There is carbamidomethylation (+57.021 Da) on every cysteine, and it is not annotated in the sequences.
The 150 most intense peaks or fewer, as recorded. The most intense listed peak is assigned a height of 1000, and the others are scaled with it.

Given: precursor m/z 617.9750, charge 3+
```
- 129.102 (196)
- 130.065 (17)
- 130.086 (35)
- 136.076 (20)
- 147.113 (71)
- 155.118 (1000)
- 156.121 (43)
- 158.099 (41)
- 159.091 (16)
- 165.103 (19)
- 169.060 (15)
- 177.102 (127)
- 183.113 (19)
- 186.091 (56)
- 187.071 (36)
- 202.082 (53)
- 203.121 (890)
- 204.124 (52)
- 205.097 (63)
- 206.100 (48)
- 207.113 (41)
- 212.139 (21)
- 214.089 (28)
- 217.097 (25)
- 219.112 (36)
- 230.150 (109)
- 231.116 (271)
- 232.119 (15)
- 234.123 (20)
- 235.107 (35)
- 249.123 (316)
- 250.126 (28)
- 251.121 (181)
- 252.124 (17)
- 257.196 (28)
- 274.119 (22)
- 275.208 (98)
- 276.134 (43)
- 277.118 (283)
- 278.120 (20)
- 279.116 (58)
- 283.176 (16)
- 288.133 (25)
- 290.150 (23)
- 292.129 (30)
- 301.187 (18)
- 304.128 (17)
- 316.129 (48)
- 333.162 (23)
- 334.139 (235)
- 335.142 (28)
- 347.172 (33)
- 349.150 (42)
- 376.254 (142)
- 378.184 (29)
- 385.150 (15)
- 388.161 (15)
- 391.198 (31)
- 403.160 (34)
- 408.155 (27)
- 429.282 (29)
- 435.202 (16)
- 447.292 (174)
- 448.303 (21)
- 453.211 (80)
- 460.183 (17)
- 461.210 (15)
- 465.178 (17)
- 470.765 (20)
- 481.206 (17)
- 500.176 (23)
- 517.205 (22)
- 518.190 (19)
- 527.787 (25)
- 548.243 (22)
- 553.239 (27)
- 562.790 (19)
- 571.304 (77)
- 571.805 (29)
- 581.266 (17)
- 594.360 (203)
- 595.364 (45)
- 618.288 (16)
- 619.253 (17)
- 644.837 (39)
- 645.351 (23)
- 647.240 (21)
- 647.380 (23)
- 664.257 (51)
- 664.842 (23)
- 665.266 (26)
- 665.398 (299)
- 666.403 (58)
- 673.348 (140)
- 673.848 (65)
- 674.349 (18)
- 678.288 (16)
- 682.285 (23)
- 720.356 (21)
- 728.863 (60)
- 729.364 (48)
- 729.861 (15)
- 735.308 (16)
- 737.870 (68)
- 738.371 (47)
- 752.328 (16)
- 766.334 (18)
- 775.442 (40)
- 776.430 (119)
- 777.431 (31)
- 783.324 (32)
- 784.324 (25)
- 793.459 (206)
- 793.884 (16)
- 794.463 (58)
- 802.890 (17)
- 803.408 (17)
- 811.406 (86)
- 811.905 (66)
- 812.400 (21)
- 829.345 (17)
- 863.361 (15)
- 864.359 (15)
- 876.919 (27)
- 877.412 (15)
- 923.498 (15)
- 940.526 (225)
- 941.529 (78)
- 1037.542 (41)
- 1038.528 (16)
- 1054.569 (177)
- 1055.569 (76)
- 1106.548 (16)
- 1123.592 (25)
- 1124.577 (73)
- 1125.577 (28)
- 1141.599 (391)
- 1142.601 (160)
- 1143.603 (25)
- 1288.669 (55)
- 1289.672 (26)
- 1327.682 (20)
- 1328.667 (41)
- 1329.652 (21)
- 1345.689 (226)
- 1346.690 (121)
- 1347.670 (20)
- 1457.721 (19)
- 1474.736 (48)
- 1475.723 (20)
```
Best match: VMFEGFSNFQAFATKK 99%
Precursor error: +0.3 ppm; Share of listed intensity explained: 77%; Backbone bonds with an ion: 15 of 15; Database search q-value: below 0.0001; Measured neutral mass: 1850.903 Da; Order taken from the database: none
What each peak is: 203.121 a2+; 1141.599 y10+; 249.123 int FE-CO; 665.398 y6+; 277.118 int FE; 231.116 b2+; 334.139 int FEG; 1345.689 y12+; 940.526 y8+; 793.459 y7+; 594.360 y5+; 129.102 y1-H2O+; 251.121 int MF-CO; 1054.569 y9+; 447.292 y4+; 1142.601 y10+ iso1; 376.254 y3+; 673.348 y12++; 177.102 int GF-CO; 1346.690 y12+ iso1; 776.430 y7-NH3+; 230.150 int TK; 275.208 y2+; 811.406 y14++; 941.529 y8+ iso1; 571.304 y10++; 1055.569 y9+ iso1; 1124.577 y10-NH3+; 147.113 y1+; 737.870 y13++; 811.905 y14++ iso1; 673.848 y12++ iso1; 205.097 int GF; 728.863 y13-H2O++; 279.116 int MF; 666.403 y6+ iso1; 794.463 y7+ iso1; 1288.669 y11+; 202.082 int SN; 204.124 a2+ iso1; 729.364 y13-H2O++ iso1; 316.129 int FEG-H2O; 1474.736 y13+; 738.371 y13++ iso1; 595.364 y5+ iso1; 276.134 int FQ; 349.150 int FSN; 1037.542 y9-NH3+; 1328.667 y12-NH3+; 207.113 int FS-CO; 775.442 y7-H2O+; 644.837 y11++; 187.071 int EG; 219.112 int AF; 235.107 int FS; 130.086 y1-NH3+; 347.172 int FQA; 391.198 int AFAT; 777.431 y7-NH3+ iso1; 292.129 int GFS; 571.805 y10++ iso1; 429.282 y4-H2O+; 378.184 b3+; 250.126 int FE-CO iso1; 1125.577 y10-NH3+ iso1; 257.196 y2-H2O+; 335.142 int FEG iso1; 876.919 y15++; 1289.672 y11+ iso1; 527.787 y9++; 1143.603 y10+ iso2; 1123.592 y10-H2O+; 217.097 int FS-H2O; 664.842 y12-NH3++; 290.150 int AFA; 274.119 int GFS-H2O; 212.139 int TK-H2O; 812.400 y14++ iso2; 278.120 int FE iso1; 470.765 y8++; 1327.682 y12-H2O+; 562.790 y10-NH3++; 301.187 int ATK; 674.349 y12++ iso2; 465.178 int MFEG; 802.890 y14-NH3++; 252.124 int MF-CO iso1; 481.206 int FEGF; 283.176 int ATK-H2O; 729.861 y13-H2O++ iso2; 232.119 b2+ iso1; 923.498 y8-NH3+; 169.060 int EG-H2O

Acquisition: Sample species: Streptococcus mutans serotype C. Proteins were cut into peptides with trypsin. Acquisition instrument: Q Exactive HF.